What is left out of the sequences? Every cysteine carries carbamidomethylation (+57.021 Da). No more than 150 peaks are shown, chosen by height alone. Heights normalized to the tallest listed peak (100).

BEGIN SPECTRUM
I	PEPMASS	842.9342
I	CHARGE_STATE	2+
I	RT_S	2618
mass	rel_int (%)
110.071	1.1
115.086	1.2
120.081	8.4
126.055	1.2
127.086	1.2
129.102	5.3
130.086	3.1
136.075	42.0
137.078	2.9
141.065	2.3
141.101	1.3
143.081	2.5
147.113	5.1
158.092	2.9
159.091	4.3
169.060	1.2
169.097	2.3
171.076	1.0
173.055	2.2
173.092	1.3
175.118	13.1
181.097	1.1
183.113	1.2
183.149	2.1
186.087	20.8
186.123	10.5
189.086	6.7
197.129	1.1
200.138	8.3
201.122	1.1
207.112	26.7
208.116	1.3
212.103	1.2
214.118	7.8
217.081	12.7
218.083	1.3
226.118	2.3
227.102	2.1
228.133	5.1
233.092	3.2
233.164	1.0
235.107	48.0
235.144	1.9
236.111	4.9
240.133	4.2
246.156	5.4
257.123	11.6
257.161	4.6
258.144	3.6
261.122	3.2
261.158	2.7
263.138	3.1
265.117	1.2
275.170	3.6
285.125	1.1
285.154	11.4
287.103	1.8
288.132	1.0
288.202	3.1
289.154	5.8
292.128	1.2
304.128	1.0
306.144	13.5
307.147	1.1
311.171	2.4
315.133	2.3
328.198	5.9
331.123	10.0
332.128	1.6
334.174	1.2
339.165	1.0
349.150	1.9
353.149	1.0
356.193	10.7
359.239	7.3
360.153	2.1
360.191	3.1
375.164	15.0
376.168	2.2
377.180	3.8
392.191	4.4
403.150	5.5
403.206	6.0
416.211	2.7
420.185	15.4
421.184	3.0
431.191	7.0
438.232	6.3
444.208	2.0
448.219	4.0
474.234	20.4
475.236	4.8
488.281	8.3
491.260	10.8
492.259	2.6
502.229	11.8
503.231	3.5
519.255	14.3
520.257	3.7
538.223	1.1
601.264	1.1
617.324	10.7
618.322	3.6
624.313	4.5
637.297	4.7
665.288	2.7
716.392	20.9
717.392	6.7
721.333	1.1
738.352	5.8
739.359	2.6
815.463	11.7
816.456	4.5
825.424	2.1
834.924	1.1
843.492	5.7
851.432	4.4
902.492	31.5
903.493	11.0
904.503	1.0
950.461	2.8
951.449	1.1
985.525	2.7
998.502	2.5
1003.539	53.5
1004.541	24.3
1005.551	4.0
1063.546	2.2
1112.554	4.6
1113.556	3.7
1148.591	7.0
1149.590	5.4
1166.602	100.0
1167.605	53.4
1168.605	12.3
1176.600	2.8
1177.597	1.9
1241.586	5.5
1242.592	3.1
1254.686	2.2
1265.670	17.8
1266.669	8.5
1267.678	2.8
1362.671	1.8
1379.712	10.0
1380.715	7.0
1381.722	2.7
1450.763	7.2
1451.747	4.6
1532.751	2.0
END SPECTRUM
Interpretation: YAANVYTSVVEELAR
ID confidence: almost certain
Lower-ranked matches: none
Mass error: +4.2 ppm; Share of listed intensity explained: 71%; Backbone bonds with an ion: 13 of 14; Protein's organism: Homo sapiens; Measured neutral mass: 1683.854 Da; Order not fixed by the main ion series: Y1-A2
Ions assigned: AA-CO internal = 115.086, Imm-Y = 136.075, Imm-Y 13C = 137.078, AA internal = 143.081, y1-NH3 = 158.092, TS-H2O internal = 171.076, y1 = 175.118, AN internal = 186.087, NV-CO internal = 186.123, TS internal = 189.086, a2 = 207.112, a2 13C = 208.116, NV internal = 214.118, b2 = 235.107, VY-CO internal = 235.144, b2 13C = 236.111, y2 = 246.156, AAN internal = 257.123, VY internal = 263.138, YT internal = 265.117, ANV internal = 285.154, b3-H2O = 288.132, b3 = 306.144, b3 13C = 307.147, AANV internal = 356.193, y3 = 359.239, NVY internal = 377.180, a4 = 392.191, b4 = 420.185, b4 13C = 421.184, ANVY internal = 448.219, y4 = 488.281, a5 = 491.260, a5 13C = 492.259, b5-NH3 = 502.229, b5-NH3 13C = 503.231, b5 = 519.255, b5 13C = 520.257, y5 = 617.324, b6-NH3 = 665.288, y6 = 716.392, y6 13C = 717.392, y7 = 815.463, y8 = 902.492, y8 13C = 903.493, y8 13C2 = 904.503, b9-H2O = 951.449, y9-H2O = 985.525, y9 = 1003.539, y9 13C = 1004.541, y9 13C2 = 1005.551, y10-H2O = 1148.591, y10-H2O 13C = 1149.590, y10 = 1166.602, y10 13C = 1167.605, y10 13C2 = 1168.605, y11 = 1265.670, y11 13C = 1266.669, y11 13C2 = 1267.678, y12 = 1379.712, y12 13C = 1380.715, y12 13C2 = 1381.722

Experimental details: Sample from Homo sapiens. Sample conditions: material: urine; clinical group: healthy; extract: protein fraction (ultrafiltration retentate, digested); fraction: fraction 3-5; method: LC-MS/MS, Q Exactive. Precursors were fragmented using HCD.